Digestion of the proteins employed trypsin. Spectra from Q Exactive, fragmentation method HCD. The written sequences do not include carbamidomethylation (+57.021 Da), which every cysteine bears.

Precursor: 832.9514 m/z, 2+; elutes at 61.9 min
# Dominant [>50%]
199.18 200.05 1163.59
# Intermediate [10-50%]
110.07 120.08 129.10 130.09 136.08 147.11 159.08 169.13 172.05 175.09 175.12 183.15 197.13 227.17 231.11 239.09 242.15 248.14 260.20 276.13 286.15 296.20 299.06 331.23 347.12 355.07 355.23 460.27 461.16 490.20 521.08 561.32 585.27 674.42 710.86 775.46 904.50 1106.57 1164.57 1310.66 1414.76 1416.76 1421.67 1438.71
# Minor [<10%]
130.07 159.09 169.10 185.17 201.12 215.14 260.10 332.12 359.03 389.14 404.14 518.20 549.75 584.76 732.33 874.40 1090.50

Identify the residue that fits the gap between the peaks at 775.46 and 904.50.
The peaks are 129.04 apart, matching glutamate (E) with residue mass 129.04.

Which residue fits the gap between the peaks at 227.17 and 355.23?
The gap amounts to 128.06; the matching residue is glutamine (Q) at residue mass 128.06.

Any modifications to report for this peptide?
Yes (oxidation on W6).

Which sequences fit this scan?
LIQFGW[+15.9949]ETITEALK, strong, 90%

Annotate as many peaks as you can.
120.08 is Imm-F, 129.10 is y1-H2O, 130.09 is y1-NH3, 147.11 is y1, 159.09 is Imm-W, 197.13 is int(TI-H2O), 199.18 is a2, 215.14 is int(TI), 227.17 is b2, 242.15 is int(IQ), 248.14 is int(QF-CO), 260.10 is int(GW[+15.9949]), 260.20 is y2, 276.13 is int(QF), 331.23 is y3, 332.12 is int(W[+15.9949]E), 355.23 is b3, 389.14 is int(GW[+15.9949]E), 460.27 is y4, 561.32 is y5, 674.42 is y6, 710.86 is y12-H2O++, 775.46 is y7, 904.50 is y8, 1106.57 is y9, 1163.59 is y10, 1310.66 is y11, 1421.67 is y12-NH3, 1438.71 is y12